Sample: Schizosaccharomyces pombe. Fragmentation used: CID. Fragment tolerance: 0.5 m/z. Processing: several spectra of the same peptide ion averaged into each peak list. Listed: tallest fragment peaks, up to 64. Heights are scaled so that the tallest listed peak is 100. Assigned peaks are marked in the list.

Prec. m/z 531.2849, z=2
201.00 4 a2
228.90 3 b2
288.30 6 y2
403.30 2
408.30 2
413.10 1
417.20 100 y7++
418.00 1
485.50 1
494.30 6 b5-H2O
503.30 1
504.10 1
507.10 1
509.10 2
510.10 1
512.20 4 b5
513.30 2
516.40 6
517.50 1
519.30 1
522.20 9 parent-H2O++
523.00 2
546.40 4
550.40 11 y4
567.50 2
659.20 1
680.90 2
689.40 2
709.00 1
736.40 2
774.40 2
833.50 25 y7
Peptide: DLPSVFDLR (confidence 0.99)
Mods: none
Cleavages seen: 3 of 8
Protein: Alpha-actinin-like protein 1 (ain1, O13728)
Protein positions: 26-34
Order not shown by the fragments: D1-L2, P3-V5, F6-D7, L8-R9